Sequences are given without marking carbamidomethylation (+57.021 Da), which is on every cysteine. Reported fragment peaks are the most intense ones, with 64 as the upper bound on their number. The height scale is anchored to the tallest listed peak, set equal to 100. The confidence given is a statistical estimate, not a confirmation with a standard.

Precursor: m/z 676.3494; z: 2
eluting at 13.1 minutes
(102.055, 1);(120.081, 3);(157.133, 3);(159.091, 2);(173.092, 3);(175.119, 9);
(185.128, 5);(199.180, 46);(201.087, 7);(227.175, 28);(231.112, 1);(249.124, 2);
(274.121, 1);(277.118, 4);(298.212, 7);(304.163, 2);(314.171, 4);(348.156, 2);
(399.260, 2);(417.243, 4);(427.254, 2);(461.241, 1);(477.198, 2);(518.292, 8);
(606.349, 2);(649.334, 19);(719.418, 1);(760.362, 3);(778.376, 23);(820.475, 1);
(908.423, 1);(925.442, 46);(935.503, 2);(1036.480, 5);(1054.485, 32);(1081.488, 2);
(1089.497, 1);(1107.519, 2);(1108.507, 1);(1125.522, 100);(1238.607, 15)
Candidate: ILAEFEMTLER, firm, 99%
Modifications: none
Molecular formula: C60H98N14O19S
Matched intensity: 96%
Backbone bonds with an ion: 10 of 10
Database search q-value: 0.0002
Observed mass: 1350.684 Da
Order taken from the database: none
What each peak is: [(102.055, "immonium E"), (120.081, "immonium F"), (157.133, "LA-28 internal"), (173.092, "AE-28 internal"), (175.119, "y1"), (185.128, "LA internal"), (199.180, "a2"), (201.087, "AE internal"), (227.175, "b2"), (249.124, "EF-28 internal"), (277.118, "EF internal"), (298.212, "b3"), (304.163, "y2"), (314.171, "LAE internal"), (348.156, "AEF internal"), (399.260, "a4"), (417.243, "y3"), (427.254, "b4"), (461.241, "LAEF internal"), (477.198, "AEFE internal"), (518.292, "y4"), (649.334, "y5"), (760.362, "y6-18"), (778.376, "y6"), (908.423, "y7-17"), (925.442, "y7"), (1036.480, "y8-18"), (1054.485, "y8"), (1107.519, "y9-18"), (1125.522, "y9"), (1238.607, "y10")]

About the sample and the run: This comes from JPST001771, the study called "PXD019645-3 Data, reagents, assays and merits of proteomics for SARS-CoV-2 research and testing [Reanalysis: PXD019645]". The sample: material: cells. The proteins were cleaved with trypsin. The peptides were measured on Orbitrap Fusion Lumos.